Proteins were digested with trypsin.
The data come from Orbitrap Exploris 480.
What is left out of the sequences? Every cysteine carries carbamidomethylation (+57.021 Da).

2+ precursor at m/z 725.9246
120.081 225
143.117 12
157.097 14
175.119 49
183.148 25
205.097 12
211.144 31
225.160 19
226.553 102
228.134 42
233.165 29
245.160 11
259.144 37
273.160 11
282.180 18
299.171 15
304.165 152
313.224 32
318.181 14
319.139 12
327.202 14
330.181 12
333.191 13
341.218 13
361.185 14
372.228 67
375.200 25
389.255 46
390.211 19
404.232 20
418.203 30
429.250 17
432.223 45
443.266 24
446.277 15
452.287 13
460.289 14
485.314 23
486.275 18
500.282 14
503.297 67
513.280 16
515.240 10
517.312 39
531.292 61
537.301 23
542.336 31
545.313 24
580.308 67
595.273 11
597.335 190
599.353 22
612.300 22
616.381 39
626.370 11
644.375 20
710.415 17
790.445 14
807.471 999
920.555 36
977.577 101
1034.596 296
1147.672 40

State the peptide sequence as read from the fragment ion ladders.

At charge 2+, a precursor m/z of 725.9246 gives a neutral mass of 1449.835 Da.

For the y series, read from the C-terminus and start from water plus a proton (19.018):
y1 175.119: +156.101 = R
y 500.282: +325.163 = residues not identified by this step
y 597.335: +97.053 = P
y 710.415: +113.080 = L/I
y 807.471: +97.056 = P
y 920.555: +113.084 = L/I
y 977.577: +57.022 = G
y 1034.596: +57.019 = G
How far from the last y ion to MH+? 416.25 = residues not identified by this step

b-ion ladder, read starting at the N-terminus, from a single proton (1.007):
b 157.097: +156.090 = possibly R, or G + V
b 304.165: +147.068 = F
b 531.292: +227.127 = possibly A + R, or L/I + N, or Q + V
b 644.375: +113.083 = L/I

Across the two ladders, b 304.165 to the complement of y 1034.596: 113.09 = L/I

What the steps support is <gap 156.090>FLGGLPLP<gap 325.163>R; they leave the rest open. Read L as L or I.

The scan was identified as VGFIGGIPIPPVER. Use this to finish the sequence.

156.090 Da is VG, whose residues add up to 156.090.
325.163 Da is PVE, whose residues add up to 325.164.
The whole peptide comes to 1449.834 Da, against 1449.835 measured.

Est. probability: 0.98
Ion assignments: 120.081 (F immonium), 157.097 (b2), 175.119 (y1), 183.148 (internal IP-CO), 205.097 (internal GF), 211.144 (internal IP), 228.134 (internal IGG), 304.165 (b3), 318.181 (internal GFI), 341.218 (internal IGGI), 375.200 (internal GFIG), 500.282 (y4), 503.297 (a6), 513.280 (b6-H2O), 531.292 (b6), 580.308 (y5-NH3), 597.335 (y5), 616.381 (a7), 626.370 (b7-H2O), 644.375 (b7), 710.415 (y6), 790.445 (y7-NH3), 807.471 (y7), 920.555 (y8), 977.577 (y9), 1034.596 (y10)